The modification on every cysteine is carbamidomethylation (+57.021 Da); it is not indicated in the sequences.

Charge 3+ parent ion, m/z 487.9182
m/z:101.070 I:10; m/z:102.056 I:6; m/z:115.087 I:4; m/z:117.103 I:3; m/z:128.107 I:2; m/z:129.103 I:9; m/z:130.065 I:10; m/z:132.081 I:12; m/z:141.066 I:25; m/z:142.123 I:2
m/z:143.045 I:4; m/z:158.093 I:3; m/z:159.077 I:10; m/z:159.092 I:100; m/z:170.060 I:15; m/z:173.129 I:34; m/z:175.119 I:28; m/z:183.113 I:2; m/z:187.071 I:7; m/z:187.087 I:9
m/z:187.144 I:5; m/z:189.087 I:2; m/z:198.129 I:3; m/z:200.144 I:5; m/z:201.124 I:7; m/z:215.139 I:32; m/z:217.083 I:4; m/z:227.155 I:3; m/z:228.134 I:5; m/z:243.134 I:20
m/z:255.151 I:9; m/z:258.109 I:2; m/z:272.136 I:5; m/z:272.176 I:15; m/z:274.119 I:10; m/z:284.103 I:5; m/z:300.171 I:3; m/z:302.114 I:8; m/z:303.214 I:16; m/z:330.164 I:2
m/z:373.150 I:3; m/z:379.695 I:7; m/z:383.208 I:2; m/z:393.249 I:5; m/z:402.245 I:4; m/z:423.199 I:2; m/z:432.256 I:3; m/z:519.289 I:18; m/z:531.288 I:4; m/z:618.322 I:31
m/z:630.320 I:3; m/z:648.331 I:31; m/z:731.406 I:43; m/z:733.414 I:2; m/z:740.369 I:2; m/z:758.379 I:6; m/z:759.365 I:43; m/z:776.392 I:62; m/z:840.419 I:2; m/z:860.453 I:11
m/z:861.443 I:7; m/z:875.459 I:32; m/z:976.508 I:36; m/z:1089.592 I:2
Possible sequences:
  ADWLTVQESEKR (confidence 0.99)
Modifications: none
Molecular formula: C63H100N18O22
Intensity explained: 68%
Cleavages seen: 10 of 11
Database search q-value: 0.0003
Neutral mass: 1460.733 Da
Residues whose order the peaks leave open: A1-D2
Identified fragments: 101.07 is immonium Q; 102.06 is immonium E; 158.09 is y1-NH3; 159.08 is a2; 159.09 is immonium W; 173.13 is internal-TV-CO; 175.12 is y1; 183.11 is internal-TV-H2O; 187.07 is b2; 187.14 is internal-LT-CO; 189.09 is internal-ES-CO; 201.12 is internal-TV; 215.14 is internal-LT; 217.08 is internal-ES; 228.13 is internal-VQ; 258.11 is internal-QE; 272.18 is internal-WL-CO; 274.12 is internal-DW-CO; 300.17 is internal-WL; 302.11 is internal-DW; 303.21 is y2; 373.15 is b3; 379.70 is y6-H2O++; 432.26 is y3; 519.29 is y4; 630.32 is y5-H2O; 648.33 is y5; 758.38 is y6-H2O; 759.37 is y6-NH3; 776.39 is y6; 875.46 is y7; 976.51 is y8; 1089.59 is y9
Another precursor seems to contribute: IEISELNR/2 at m/z 487.27, with 243.13 is b2; 402.25 is y3; 531.29 is y4; 618.32 is y5; 731.41 is y6; 860.45 is y7

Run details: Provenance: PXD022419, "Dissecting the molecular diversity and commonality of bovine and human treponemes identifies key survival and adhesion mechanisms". Sample conditions: material: cell pellet. Protein digestion was performed with trypsin. Recorded on Q Exactive.